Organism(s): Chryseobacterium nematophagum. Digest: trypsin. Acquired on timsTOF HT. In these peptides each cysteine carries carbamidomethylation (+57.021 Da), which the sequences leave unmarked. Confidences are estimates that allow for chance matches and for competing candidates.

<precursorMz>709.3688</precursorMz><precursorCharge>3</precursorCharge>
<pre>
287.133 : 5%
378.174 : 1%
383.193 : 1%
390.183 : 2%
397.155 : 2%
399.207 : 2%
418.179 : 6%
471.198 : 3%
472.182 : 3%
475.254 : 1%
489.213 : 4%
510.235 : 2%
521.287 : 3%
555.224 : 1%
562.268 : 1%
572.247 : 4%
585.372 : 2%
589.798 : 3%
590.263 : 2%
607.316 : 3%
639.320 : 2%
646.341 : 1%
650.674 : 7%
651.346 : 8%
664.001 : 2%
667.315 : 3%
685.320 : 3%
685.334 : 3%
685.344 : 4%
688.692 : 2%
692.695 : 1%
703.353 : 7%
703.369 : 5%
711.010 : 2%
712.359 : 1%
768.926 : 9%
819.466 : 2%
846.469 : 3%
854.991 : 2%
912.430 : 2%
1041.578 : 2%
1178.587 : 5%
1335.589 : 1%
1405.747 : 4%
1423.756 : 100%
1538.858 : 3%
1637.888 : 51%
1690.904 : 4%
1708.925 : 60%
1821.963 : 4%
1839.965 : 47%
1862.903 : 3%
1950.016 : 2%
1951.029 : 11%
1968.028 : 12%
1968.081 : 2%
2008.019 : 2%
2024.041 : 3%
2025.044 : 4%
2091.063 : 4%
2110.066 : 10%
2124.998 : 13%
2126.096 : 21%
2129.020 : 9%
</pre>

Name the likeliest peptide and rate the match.
1. TGQMATIPIGDEGRNPIEVK, confident, 99%

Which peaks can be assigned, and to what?
1423.756 y13
1708.925 y16
1637.888 y15
1839.965 y17
2126.096 prec
1968.028 y18
1951.029 y18-17
768.926 y14^2
703.353 b7
418.179 b4
287.133 b3
703.369 prec-18^3
1690.904 y16-18
1821.963 y17-18
2025.044 y19
572.247 b6-18
1405.747 y13-18
489.213 b5
685.334 b7-18
521.287 y9^2
472.182 b5-17
471.198 b5-18
607.316 y11^2
1862.903 b18-18
1950.016 y18-18
390.183 a4
2008.019 y19-17
1041.578 y9
585.372 y5
590.263 b6
562.268 a6
383.193 int PIGD

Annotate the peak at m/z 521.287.
m/z 521.287 is identified as y9^2, representing the last 9 residues (EGRNPIEVK), charge 2+.